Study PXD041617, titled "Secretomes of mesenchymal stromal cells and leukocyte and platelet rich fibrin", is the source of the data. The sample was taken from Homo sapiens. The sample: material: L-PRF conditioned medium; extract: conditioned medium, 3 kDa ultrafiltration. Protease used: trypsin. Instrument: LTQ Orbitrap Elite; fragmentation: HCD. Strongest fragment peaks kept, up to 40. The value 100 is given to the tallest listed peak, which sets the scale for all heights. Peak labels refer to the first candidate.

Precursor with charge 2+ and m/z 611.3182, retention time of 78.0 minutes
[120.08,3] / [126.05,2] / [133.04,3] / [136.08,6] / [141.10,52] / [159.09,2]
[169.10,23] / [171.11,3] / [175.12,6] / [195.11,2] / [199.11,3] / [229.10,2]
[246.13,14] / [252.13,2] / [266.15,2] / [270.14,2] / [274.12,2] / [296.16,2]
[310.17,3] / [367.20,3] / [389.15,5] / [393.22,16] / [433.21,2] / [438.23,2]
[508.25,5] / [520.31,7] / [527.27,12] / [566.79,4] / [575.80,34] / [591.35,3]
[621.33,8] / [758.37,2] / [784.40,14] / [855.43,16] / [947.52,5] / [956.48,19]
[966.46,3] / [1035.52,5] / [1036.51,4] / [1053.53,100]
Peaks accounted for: 175.12: y1+, 393.22: y3+, 508.25: y4+, 621.33: y5+, 784.40: y6+, 855.43: y7+, 956.48: y8+, 1053.53: y9+, 527.27: y9++, 575.80: y10++, 169.10: b2+, 266.15: b3+, 367.20: b4+, 438.23: b5+, 1035.52: y9-H2O+, 1036.51: y9-NH3+, 566.79: y10-H2O++, 141.10: a2+, 171.11: internal PT-CO, 195.11: internal PP, 199.11: internal PT, 252.13: internal PTA-H2O, 270.14: internal PTA, 296.16: internal PPT, 433.21: internal PTAY, 120.08: F immonium, 136.08: Y immonium
Match: APPTAYIDFAR
Match confidence: very strong, 99%
PTMs: none
Monoisotopic mass: 1220.6190 Da
Share of listed intensity explained: 87%
Cleavages seen: 9 of 10
Protein match: Triosephosphate isomerase (TPI1, P60174)
Location: 43-53
Taxon: Homo sapiens
Specificity: one end was not made by the enzyme
Stretches of unproven order: F9-A10